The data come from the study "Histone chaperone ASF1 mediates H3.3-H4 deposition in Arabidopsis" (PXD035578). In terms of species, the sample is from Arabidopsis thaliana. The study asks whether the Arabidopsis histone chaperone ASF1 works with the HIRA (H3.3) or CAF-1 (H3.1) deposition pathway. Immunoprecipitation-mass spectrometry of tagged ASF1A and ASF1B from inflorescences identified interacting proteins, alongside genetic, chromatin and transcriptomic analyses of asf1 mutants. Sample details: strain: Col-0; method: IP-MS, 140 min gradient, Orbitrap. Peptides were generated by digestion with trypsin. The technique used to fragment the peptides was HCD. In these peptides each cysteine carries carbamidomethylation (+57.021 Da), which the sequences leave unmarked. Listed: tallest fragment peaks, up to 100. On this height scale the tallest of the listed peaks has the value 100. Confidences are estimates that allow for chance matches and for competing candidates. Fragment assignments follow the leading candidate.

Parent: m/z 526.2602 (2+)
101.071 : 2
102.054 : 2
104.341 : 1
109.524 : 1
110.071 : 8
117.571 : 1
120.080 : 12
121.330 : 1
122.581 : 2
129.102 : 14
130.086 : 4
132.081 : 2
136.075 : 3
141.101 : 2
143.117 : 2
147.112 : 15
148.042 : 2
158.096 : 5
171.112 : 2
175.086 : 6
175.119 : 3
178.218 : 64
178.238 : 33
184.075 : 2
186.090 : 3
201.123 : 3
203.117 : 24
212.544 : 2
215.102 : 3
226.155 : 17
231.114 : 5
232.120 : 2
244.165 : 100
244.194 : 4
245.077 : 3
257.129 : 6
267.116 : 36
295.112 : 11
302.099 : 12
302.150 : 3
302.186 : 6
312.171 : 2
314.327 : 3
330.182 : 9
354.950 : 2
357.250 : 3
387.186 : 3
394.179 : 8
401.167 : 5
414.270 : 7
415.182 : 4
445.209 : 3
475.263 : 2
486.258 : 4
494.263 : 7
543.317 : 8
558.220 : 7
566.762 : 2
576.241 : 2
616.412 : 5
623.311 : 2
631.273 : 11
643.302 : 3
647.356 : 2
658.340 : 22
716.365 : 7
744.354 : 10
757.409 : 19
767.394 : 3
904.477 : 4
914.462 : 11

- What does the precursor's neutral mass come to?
  1050.506 Da, from (m/z − 1.00728) × 2.

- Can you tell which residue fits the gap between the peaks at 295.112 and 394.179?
  The gap comes to 99.067. The residue that fits is valine (V), residue mass 99.068.

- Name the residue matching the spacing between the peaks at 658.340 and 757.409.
  The observed gap, 99.069, agrees with the residue mass of valine (V), 99.068.

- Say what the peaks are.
  y1 (147.112) | y2 (244.165) | y3 (357.250) | y4 (414.270) | y5 (543.317) | y6 (658.340) | y7 (757.409) | y8 (904.477) | b2 (295.112) | b3 (394.179) | y1-H2O (129.102) | y1-NH3 (130.086) | y2-H2O (226.155) | b2-CH4SO (231.114) | b3-CH4SO (330.182) | b4-CH4SO (445.209) | b6-CH4SO (631.273) | b7-CH4SO (744.354) | a2 (267.116) | precursor-CH4SO(2+) (494.263) | internal GL-CO (143.117) | internal GL (171.112) | internal VD (215.102) | internal DE (245.077) | internal DEG (302.099) | internal VDEG (401.167) | internal DEGL (415.182) | imm(E) (102.054) | imm(F) (120.080)

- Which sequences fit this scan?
  M[Oxidation]FVDEGLPK
Confidence: 99%
Competing matches: n/a

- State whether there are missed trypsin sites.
  The peptide contains none.

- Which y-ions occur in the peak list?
  y1, y2, y3, y4, y5, y6, y7 and y8.

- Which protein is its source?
  Putative rRNA methyltransferase (AT9943_LOCUS16665, A0A7G2F2G4), residues 674 to 682 (shared; other genes: 6).

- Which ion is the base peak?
  m/z 244.165 is y2: the last 2 residues (PK), charge 1+.